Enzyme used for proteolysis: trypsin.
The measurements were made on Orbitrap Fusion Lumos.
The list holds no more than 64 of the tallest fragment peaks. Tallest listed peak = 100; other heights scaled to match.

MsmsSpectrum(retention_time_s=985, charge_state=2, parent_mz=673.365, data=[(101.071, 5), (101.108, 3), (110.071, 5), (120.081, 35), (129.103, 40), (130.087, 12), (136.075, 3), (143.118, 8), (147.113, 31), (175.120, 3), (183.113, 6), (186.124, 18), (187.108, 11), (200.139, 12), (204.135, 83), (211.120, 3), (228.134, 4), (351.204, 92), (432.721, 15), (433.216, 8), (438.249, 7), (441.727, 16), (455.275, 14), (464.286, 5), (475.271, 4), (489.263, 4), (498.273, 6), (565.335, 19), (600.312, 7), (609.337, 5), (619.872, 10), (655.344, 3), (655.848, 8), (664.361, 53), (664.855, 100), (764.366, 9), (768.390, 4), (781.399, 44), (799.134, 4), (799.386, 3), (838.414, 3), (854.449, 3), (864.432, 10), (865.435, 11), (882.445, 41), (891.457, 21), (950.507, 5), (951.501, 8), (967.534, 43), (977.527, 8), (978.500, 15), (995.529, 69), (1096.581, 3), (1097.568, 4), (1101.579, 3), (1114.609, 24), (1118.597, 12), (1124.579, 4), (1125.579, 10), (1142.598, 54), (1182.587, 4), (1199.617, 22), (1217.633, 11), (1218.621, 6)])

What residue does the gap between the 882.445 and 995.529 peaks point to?
The distance between the peaks is 113.084, which fits the residue mass of leucine or isoleucine (L/I), 113.084.

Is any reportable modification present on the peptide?
The answer is no.

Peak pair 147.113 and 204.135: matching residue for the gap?
The separation is 57.022, consistent with glycine (G) at residue mass 57.021.

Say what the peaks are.
147.113 → y1
204.135 → y2
351.204 → y3
464.286 → y4
565.335 → y5
891.457 → y9
1118.597 → y11
228.134 → b2
455.275 → b4
781.399 → b8
882.445 → b9
441.727 → b9 2+
995.529 → b10
498.273 → b10 2+
1142.598 → b11
1199.617 → b12
600.312 → b12 2+
129.103 → y1-H2O
130.087 → y1-NH3
186.124 → y2-H2O
187.108 → y2-NH3
1101.579 → y11-NH3
438.249 → b4-NH3
764.366 → b8-NH3
864.432 → b9-H2O
432.721 → b9-H2O 2+
433.216 → b9-NH3 2+
977.527 → b10-H2O
978.500 → b10-NH3
489.263 → b10-H2O 2+
1124.579 → b11-H2O
1125.579 → b11-NH3
1182.587 → b12-NH3
101.071 → a1
200.139 → a2
854.449 → a9
967.534 → a10
1114.609 → a11
664.361 → precursor-H2O 2+
664.855 → precursor-NH3 2+
101.108 → imm. K
120.081 → imm. F

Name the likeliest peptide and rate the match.
QVARPGGDTIFGK
Confidence: 0.99

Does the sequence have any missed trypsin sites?
Missed sites: 0.

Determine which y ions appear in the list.
y1, y2, y3, y4, y5, y9 and y11.

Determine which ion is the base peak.
Peak m/z 664.855 -> precursor-NH3 2+: the whole peptide after loss of ammonia.

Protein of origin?
Adenosine 5'-monophosphoramidase HINT1 (HINT1, P49773), residues 9 to 21.